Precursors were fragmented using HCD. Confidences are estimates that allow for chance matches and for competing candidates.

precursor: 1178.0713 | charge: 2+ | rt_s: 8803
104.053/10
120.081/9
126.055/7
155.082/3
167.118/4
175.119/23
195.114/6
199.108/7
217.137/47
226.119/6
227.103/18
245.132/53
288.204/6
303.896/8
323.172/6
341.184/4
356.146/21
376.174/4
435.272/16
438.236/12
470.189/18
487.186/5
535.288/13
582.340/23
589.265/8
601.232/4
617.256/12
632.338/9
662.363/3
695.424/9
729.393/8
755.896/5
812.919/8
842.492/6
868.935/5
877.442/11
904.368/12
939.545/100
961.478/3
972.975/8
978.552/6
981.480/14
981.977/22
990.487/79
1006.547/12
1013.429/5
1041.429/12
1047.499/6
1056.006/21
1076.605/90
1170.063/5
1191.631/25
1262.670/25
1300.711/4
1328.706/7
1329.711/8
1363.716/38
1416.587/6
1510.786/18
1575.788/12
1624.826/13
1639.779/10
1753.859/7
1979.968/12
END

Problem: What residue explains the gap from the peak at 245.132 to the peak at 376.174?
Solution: The match is methionine (M): gap 131.042, residue mass 131.040.

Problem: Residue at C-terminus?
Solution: R (arginine).

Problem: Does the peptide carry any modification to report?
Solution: No modifications to list.

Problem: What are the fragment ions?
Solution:
| m/z | ion |
|---|---|
| 939.545 | y7+ |
| 1076.605 | y8+ |
| 990.487 | y16++ |
| 245.132 | b2+ |
| 217.137 | a2+ |
| 1363.716 | y11+ |
| 1262.670 | y10+ |
| 1191.631 | y9+ |
| 582.340 | y4+ |
| 175.119 | y1+ |
| 981.977 | y16-NH3++ |
| 1056.006 | y17++ |
| 356.146 | PEE internal |
| 227.103 | PE internal |
| 470.189 | PEEN internal |
| 1510.786 | y12+ |
| 435.272 | y3+ |
| 981.480 | y16-H2O++ |
| 1624.826 | y13+ |
| 1979.968 | y16+ |
| 617.256 | PEENF internal |
| 877.442 | y14++ |
| 104.053 | immonium M |
| 120.081 | immonium F |
| 695.424 | y5+ |
| 812.919 | y13++ |
| 199.108 | PE-CO internal |
| 1753.859 | y14+ |
| 1047.499 | y17-NH3++ |
| 842.492 | y6+ |
| 1416.587 | b12+ |
| 288.204 | y2+ |
| 755.896 | y12++ |
| 487.186 | MPEE internal |
| 376.174 | b3+ |

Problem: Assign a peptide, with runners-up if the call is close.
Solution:
1. MLMPEENFTADHPFLFFIR (prob. 99%)

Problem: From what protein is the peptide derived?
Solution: Leukocyte elastase inhibitor (SERPINB1, P30740), residues 345 to 363.

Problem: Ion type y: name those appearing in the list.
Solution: y1, y2, y3, y4, y5, y6, y7, y8, y9, y10, y11, y12, y13, y14, y16 and y17.

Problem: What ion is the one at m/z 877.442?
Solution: The m/z 877.442 peak is y14++, meaning the last 14 residues (ENFTADHPFLFFIR), charge 2+.